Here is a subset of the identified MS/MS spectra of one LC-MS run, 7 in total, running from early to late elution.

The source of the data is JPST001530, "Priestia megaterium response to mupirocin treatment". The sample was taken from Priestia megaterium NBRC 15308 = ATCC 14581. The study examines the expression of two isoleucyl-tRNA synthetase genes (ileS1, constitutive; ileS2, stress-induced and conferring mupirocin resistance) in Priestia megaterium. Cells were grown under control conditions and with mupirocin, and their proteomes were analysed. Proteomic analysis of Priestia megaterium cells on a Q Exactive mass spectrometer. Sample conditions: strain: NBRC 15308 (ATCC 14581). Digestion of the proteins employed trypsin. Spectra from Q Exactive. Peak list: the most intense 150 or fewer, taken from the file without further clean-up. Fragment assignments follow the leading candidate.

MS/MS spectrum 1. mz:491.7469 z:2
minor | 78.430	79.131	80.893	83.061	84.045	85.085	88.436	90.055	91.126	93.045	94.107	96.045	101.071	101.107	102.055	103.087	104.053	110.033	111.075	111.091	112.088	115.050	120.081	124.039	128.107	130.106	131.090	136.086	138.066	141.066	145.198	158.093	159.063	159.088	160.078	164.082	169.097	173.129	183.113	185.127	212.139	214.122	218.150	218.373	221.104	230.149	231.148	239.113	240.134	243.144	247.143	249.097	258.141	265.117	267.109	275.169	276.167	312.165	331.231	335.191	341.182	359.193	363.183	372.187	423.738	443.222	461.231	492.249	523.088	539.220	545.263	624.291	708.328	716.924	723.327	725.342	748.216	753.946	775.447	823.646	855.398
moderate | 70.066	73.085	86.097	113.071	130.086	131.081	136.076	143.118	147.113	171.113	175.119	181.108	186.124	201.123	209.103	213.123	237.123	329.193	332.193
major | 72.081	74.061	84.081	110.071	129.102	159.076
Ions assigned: immonium V = 72.081, immonium V isotope = 73.085, a1 = 74.061, immonium E-H2O = 84.045, immonium K-NH3 = 84.081, immonium K-NH3 isotope = 85.085, y1 = 90.055, immonium K = 101.107, immonium E = 102.055, a2 = 131.081, immonium Y = 136.076, b2-H2O = 141.066, b2 = 159.076, b2 isotope = 160.078, y2-NH3 = 201.123, y2 = 218.150, a3 = 230.149, b3-H2O = 240.134, internal GGK = 243.144, b3 = 258.141, y3 = 275.169, y4 = 332.193, b4-H2O = 341.182, b4 = 359.193, y7²⁺ = 363.183, internal EGGK = 372.187, y5-H2O = 443.222, y5 = 461.231, y6 = 624.291, b7 = 708.328, y7 = 725.342
Plausible peptides:
* TGVTYEGGKA	very strong
PTMs: none
Monoisotopic mass: 981.4767 Da
Mass error: +2.6 ppm
Source protein: Uncharacterized protein (BG04_5551, A0A0B6ASL9)

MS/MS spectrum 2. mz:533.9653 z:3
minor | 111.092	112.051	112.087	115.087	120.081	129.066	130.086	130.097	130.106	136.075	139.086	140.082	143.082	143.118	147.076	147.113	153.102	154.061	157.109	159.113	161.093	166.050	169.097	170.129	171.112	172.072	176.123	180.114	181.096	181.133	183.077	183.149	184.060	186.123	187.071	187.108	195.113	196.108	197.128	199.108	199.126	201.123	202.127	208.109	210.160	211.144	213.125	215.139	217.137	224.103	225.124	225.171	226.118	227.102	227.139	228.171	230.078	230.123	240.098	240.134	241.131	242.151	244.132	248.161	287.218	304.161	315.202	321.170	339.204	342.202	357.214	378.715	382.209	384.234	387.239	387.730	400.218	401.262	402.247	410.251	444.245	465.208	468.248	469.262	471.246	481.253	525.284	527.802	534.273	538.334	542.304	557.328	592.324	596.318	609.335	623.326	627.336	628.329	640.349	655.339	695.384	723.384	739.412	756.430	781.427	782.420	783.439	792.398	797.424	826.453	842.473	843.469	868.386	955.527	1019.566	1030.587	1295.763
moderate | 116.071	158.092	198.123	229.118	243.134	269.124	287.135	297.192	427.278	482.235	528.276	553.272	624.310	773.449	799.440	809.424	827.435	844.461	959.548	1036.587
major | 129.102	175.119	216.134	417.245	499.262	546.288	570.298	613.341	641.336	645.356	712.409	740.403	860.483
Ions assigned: immonium R-NH3 = 112.087, internal AA-CO = 115.087, internal AA = 143.082, internal AV-CO = 143.118, y1-H2O = 157.109, y1-NH3 = 158.092, internal VS-CO = 159.113, internal VS-H2O = 169.097, internal AV = 171.112, y1 = 175.119, y1 isotope = 176.123, internal DA = 187.071, internal VS = 187.108, internal SK-H2O = 198.123, internal SK-H2O isotope = 199.126, internal VE-CO = 201.123, internal VE-CO isotope = 202.127, internal EI-CO = 215.139, internal SK = 216.134, internal SK isotope = 217.137, internal EI-H2O = 225.124, internal KV = 228.171, internal VE = 229.118, internal ND = 230.078, internal VE isotope = 230.123, b4-H2O²⁺ = 241.131, internal AAV = 242.151, internal EI = 243.134, y2-NH3 = 287.135, internal VSK-H2O = 297.192, y2 = 304.161, internal VSK = 315.202, b6²⁺ = 321.170, internal KVE-H2O = 339.204, internal VEI = 342.202, internal KVE = 357.214, y6-NH3²⁺ = 378.715, b3 = 384.234, y3-NH3 = 400.218, y3 = 417.245, internal SKVE = 444.245, b9-H2O²⁺ = 469.262, internal VEIE = 471.246, b4-H2O = 481.253, b4-NH3 = 482.235, b4 = 499.262, b10²⁺ = 527.802, y4-H2O = 528.276, a5 = 542.304, y4 = 546.288, b5-NH3 = 553.272, b5 = 570.298, b11²⁺ = 592.324, a6 = 613.341, b6-H2O = 623.326, b6-NH3 = 624.310, y5-NH3 = 628.329, b12-NH3²⁺ = 640.349, b6 = 641.336, y5 = 645.356, a7 = 712.409, b7-NH3 = 723.384, b7 = 740.403, y6-NH3 = 756.430, y6 = 773.449, a8 = 799.440, b8-H2O = 809.424, b8 = 827.435, y7-H2O = 842.473, y7 = 860.483, b9 = 955.527, y8 = 959.548, y9 = 1030.587, b10-H2O = 1036.587
Plausible peptides:
* RLNDAAVSKVEIER	very strong
PTMs: none
Monoisotopic mass: 1598.8740 Da
Mass error: +0.0 ppm
Source protein: Small ribosomal subunit protein uS3 (rpsC, A0A0B6AS60)

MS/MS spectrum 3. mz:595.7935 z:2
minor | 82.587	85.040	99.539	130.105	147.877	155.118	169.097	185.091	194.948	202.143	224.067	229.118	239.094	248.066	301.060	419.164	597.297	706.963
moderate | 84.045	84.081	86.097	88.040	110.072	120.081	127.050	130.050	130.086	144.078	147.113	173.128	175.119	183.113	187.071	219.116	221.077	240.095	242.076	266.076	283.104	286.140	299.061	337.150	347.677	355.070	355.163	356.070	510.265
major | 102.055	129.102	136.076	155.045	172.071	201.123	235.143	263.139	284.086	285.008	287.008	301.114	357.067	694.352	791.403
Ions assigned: immonium E-H2O = 84.045, immonium E = 102.055, immonium F = 120.081, a2 = 144.078, b2-NH3 = 155.045, b2 = 172.071, y1 = 175.119, internal PS = 185.091, internal GE = 187.071, internal EV-CO = 201.123, internal EV = 229.118, b3-H2O = 283.104, b3-NH3 = 284.086, internal GEV = 286.140, b3 = 301.114, y6²⁺ = 347.677, y4 = 510.265, y6 = 694.352, y7 = 791.403
Plausible peptides:
* NGEVPPSTFSR	very strong
PTMs: none
Monoisotopic mass: 1189.5728 Da
Mass error: -0.3 ppm
Source protein: Sulfate adenylyltransferase (sat, A0A0B6AI89)

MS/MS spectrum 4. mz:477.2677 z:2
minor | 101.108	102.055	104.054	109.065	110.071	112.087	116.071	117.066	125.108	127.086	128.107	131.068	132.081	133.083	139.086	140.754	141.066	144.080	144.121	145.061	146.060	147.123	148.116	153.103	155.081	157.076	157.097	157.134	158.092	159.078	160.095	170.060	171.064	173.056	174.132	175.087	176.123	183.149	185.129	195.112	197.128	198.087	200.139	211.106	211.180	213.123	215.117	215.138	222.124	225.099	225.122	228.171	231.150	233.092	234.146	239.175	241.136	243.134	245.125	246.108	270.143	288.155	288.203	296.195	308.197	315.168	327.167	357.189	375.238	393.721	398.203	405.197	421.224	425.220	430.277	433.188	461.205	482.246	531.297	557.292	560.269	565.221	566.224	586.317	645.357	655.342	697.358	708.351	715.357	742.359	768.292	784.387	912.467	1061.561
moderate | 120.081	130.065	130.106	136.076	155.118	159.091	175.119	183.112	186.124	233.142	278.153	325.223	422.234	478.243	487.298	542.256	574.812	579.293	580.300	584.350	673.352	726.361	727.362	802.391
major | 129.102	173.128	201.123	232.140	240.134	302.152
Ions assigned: immonium K = 101.108, immonium M = 104.054, immonium F = 120.081, y1-H2O = 129.102, y1-H2O isotope = 130.106, b2 = 228.171, y2 = 278.153, b3 = 375.238, y3 = 425.220, y4 = 482.246, y5 = 579.293, y6 = 726.361
Plausible peptides:
* VKFPGFMK	strong
PTMs: none
Monoisotopic mass: 952.5204 Da
Mass error: +0.4 ppm
Source protein: DNA topoisomerase 1 (topA, A0A0B6A6X2)

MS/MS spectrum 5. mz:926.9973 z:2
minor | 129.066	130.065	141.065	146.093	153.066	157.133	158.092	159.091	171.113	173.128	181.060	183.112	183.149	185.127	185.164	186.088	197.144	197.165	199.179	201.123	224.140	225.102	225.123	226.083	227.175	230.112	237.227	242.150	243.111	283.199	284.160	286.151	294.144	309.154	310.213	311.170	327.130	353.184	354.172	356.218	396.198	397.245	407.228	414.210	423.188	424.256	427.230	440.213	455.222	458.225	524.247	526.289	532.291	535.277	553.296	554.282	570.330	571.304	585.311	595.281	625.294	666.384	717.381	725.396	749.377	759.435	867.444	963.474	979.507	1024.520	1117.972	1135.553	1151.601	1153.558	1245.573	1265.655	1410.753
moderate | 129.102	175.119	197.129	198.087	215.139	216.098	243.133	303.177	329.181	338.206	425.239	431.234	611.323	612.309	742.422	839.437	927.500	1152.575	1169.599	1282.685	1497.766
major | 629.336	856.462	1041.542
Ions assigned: y1-NH3 = 158.092, internal LS-CO = 173.128, y1 = 175.119, internal LS-H2O = 183.112, internal NA = 186.088, internal SQ-H2O = 198.087, internal LL-CO = 199.179, internal LS = 201.123, a2 = 215.139, internal SQ = 216.098, b2-H2O = 225.123, internal LL = 227.175, internal TQ = 230.112, internal QL = 242.150, b2 = 243.133, y2-NH3 = 286.151, y2 = 303.177, internal LSQ-H2O = 311.170, internal LSQ = 329.181, b3-H2O = 338.206, b3 = 356.218, y3-NH3 = 414.210, b4-H2O = 425.239, internal LQNA = 427.230, y3 = 431.234, internal PTQQ = 455.222, b5-H2O = 553.296, b5-NH3 = 554.282, b5 = 571.304, y5-H2O = 611.323, y5-NH3 = 612.309, y5 = 629.336, b6-H2O = 666.384, y6-NH3 = 725.396, y6 = 742.422, y7-NH3 = 839.437, y7 = 856.462, y9-NH3 = 1024.520, y9 = 1041.542, y10-H2O = 1151.601, y10-NH3 = 1152.575, y10 = 1169.599, y11-NH3 = 1265.655, y11 = 1282.685, y12 = 1410.753, y13 = 1497.766
Plausible peptides:
* ELLSQLQNANLPTQQR	very strong
PTMs: none
Monoisotopic mass: 1851.9803 Da
Mass error: -0.1 ppm
Source protein: Uncharacterized protein (BG04_4576, A0A0B6AX95)

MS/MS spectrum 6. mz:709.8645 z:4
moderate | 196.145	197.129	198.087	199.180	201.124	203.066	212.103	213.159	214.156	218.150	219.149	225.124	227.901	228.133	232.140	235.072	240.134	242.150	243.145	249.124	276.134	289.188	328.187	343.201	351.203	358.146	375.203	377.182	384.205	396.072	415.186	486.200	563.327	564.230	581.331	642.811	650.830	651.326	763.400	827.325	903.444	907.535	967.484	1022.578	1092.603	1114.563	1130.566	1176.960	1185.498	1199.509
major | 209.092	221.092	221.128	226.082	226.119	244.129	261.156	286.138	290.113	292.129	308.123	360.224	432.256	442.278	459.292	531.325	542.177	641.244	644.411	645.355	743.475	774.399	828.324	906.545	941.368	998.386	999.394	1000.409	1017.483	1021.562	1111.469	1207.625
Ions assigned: a2 = 214.156, b2-NH3 = 225.124, b2 = 242.150, y2-H2O = 243.145, y2-NH3 = 244.129, y2 = 261.156, y3-NH3 = 343.201, y3 = 360.224, y4 = 459.292, b5-NH3 = 581.331, y6 = 645.355, b11-H2O²⁺ = 650.830, y7 = 774.399, y8 = 903.444, y9 = 1017.483, y10 = 1130.566
Plausible peptides:
* QLDKIAEQYQTFQILNEEGEVVNK	strong
PTMs: none
Monoisotopic mass: 2835.4291 Da
Mass error: -0.1 ppm
Source protein: Pyruvate dehydrogenase E1 component subunit alpha (pdhA, A0A0B6ALP0)

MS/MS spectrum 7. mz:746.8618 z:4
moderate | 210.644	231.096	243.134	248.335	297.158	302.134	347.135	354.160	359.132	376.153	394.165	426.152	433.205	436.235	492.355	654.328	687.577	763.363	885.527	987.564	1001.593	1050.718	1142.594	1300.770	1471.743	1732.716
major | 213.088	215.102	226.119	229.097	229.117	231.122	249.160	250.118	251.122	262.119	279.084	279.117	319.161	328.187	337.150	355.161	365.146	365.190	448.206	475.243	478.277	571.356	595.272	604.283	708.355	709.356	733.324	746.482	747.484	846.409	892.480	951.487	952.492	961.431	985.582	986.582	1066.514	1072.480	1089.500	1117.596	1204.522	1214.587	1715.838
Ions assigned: b2 = 229.117, b3 = 328.187, internal GIGH = 365.190, y3 = 475.243, y4 = 604.283, y5 = 733.324, y6 = 846.409, y7 = 961.431, y8-NH3 = 1072.480, y8 = 1089.500, y9 = 1204.522, y14 = 1715.838
Plausible peptides:
* IDVMFNNAGIGHPTSILDQDLEEYHR	strong
PTMs: none
Monoisotopic mass: 2983.4134 Da
Mass error: +1.6 ppm
Source protein: Short chain dehydrogenase family protein (BG04_28, A0A0B6AXK1)